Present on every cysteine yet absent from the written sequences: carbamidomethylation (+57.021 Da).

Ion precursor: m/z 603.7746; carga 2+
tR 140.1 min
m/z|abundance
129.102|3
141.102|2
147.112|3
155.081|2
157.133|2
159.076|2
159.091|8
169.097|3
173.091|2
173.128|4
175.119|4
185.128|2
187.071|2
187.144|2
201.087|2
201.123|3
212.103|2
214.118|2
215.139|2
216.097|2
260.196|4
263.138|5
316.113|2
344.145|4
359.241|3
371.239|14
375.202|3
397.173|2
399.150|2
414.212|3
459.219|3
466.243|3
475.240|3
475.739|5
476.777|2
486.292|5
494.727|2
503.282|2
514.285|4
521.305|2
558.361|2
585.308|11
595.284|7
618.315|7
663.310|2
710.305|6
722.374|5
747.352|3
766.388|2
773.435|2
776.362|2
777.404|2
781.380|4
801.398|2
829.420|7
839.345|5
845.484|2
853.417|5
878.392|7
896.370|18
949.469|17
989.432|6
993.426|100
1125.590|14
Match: NVPGEDEFSGR [0.99]
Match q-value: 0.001 | Measured neutral mass: 1205.535 Da | Cleavage: one end was not made by the enzyme | Order not shown by the fragments: N1-V2, F8-G10
Peak annotations:
- y9, 993.426
- y8, 896.370
- y5, 595.284
- y6, 710.305
- y7, 839.345
- y1, 175.119
- y4, 466.243
- internal PGED, 399.150
- b2, 214.118

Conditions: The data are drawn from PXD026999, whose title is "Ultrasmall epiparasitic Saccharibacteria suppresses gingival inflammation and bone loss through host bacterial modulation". The sample was obtained from Schaalia odontolytica. Conditions of this sample: material: cell wall; medium: brain heart infusion (BHI) broth; time: 24 h growth; extract: mutanolysin-released cell wall proteins. Digestion protease: trypsin. Instrument of acquisition: Orbitrap Fusion.